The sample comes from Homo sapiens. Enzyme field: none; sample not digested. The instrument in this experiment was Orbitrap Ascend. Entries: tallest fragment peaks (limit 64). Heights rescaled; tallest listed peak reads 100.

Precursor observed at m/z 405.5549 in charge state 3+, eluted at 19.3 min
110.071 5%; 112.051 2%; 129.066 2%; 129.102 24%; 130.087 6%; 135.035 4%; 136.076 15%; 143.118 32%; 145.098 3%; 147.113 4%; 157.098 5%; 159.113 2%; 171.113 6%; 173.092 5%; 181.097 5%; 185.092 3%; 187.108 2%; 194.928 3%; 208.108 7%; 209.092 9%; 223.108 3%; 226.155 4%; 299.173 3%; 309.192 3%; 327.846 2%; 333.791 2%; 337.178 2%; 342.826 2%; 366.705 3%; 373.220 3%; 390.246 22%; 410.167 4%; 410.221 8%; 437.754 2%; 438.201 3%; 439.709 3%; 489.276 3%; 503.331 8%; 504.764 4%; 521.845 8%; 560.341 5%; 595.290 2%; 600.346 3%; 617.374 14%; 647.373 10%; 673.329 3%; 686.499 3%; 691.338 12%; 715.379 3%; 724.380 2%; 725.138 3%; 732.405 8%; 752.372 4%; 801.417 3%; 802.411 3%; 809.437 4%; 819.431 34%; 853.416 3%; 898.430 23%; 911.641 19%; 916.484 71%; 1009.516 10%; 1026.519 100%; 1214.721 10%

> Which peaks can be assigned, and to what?
ion	m/z
y1	147.11
y3	390.25
y4	503.33
y5	617.37
y5^2	309.19
y6	732.41
y6^2	366.71
y7	819.43
y7^2	410.22
y8	916.48
b2	171.11
b3	299.17
y1-18	129.10
y1-17	130.09
y3-17	373.22
y5-17	600.35
y6-17	715.38
y7-18	801.42
y7-17	802.41
a2	143.12
int PS-28	157.10
int PS	185.09

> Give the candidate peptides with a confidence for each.
AVQPSDNISRK (confidence 99%)

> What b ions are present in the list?
b2 and b3.

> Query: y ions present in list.
y1, y3, y4, y5, y6, y7 and y8.